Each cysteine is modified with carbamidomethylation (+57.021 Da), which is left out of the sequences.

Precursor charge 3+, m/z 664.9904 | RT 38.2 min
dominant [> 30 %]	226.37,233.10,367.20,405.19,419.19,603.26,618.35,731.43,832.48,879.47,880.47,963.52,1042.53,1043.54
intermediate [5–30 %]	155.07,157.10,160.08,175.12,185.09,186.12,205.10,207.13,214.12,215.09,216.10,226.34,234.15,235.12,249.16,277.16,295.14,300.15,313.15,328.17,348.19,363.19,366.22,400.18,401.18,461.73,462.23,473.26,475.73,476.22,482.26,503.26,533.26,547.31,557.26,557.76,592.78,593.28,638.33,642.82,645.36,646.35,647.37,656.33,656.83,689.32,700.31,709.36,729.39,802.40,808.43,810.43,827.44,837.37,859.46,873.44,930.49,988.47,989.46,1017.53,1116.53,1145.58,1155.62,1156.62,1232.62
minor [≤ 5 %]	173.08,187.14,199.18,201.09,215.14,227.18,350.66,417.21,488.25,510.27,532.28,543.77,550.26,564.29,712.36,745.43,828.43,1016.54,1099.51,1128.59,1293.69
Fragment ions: y1 +R (175.12); y4 +TAY (510.27); y5 +Q (638.33); y6 +A (709.36); y7 +V (808.43); y8 +A (879.47); y9 +Y (1042.53); y10 +I (1155.62); b3 +RED (401.18); b5 +MA (603.26); b6 +P (700.31); b6++ (350.66); b7 +H (837.37); b7++ (419.19); b8++ +I (475.73); b9++ +Y (557.26); b10++ +A (592.78); int. IYA (348.19); b9++ M+1 (557.76); b10++ M+1 (593.28); y8 M+1 (880.47); y9 M+1 (1043.54); y10 M+1 (1156.62)
What it could be: {"REDMAPHIYAVAQTAYR picked at isotope +1": 0.90}
Calculated monoisotopic mass: 1990.9683 Da
Explained intensity: 38%
Cleavages seen: 11 of 16
Protein match: Unconventional myosin-XVIIIa (MYO18A, Q92614)
Position in protein: 467-483
Protein's organism: Homo sapiens
Neutral mass: 1991.949 Da (M+1 peak)

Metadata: The sample was sourced from Homo sapiens. Conditions of this sample: strain: MCF7; material: cells; extract: pan-14-3-3 immunoprecipitation. The digest was prepared with trypsin. Instrument = Orbitrap Exploris 480; fragmentation = HCD.